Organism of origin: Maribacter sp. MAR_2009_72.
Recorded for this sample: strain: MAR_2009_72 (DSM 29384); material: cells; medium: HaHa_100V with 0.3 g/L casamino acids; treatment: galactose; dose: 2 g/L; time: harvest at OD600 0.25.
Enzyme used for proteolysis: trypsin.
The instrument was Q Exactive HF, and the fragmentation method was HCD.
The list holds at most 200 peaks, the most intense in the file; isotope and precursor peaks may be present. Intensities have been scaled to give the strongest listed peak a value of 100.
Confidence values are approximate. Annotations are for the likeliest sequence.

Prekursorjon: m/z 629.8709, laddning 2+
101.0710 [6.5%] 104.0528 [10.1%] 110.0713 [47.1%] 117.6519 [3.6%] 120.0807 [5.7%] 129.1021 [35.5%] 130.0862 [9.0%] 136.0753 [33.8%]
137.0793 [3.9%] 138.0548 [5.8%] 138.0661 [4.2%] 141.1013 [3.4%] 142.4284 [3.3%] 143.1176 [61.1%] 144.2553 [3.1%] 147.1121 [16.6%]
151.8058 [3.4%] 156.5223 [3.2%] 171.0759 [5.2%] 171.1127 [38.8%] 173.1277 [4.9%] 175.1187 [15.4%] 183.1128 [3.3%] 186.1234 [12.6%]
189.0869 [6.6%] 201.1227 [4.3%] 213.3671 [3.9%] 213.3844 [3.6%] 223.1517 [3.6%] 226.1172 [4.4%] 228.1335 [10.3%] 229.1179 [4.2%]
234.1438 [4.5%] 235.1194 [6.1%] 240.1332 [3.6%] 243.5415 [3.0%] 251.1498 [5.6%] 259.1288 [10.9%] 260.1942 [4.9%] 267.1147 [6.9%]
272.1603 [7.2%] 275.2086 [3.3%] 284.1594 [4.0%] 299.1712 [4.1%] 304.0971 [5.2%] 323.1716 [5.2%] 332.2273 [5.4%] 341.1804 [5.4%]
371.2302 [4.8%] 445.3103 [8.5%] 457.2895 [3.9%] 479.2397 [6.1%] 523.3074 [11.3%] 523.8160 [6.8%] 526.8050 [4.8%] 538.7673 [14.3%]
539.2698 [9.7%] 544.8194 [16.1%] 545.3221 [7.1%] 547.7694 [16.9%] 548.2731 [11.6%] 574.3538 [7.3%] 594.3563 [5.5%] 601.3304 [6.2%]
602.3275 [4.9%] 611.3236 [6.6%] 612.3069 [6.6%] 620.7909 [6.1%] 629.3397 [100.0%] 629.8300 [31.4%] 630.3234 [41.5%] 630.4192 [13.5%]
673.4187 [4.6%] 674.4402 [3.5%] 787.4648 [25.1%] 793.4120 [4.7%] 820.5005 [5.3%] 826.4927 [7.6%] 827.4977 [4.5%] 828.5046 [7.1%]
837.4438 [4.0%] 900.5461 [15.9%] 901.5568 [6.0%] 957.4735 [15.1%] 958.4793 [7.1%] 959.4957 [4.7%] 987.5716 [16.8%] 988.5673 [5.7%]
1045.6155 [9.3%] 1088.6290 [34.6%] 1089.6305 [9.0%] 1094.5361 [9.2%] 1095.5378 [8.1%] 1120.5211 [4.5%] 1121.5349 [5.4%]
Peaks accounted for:
143.1176 → a2
171.1127 → b2
129.1021 → y1-H2O
1088.6290 → y10
787.4648 → y7
987.5716 → y9
147.1121 → y1
544.8194 → y10²⁺
900.5461 → y8
130.0862 → y1-NH3
1089.6305 → y10 iso1
445.3103 → y4
574.3538 → y5
272.1603 → b3
545.3221 → y10²⁺ iso1
901.5568 → y8 iso1
988.5673 → y9 iso1
594.3563 → y11²⁺
332.2273 → y3
341.1804 → b4-H2O
673.4187 → y6
275.2086 → y2
Peptide candidates:
1. AVTSLNVELGKK	near certain, 99%
Modifications: none
Molecular formula: C55H99N15O18
Monoisotopic mass: 1257.7293 Da
Error: -1.6 ppm
Share of listed intensity explained: 33%
Cleavages seen: 11 of 11
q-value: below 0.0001
Source protein: Octanoyltransferase (lipB, A0ABY0U1S4)
Protein positions: 197-208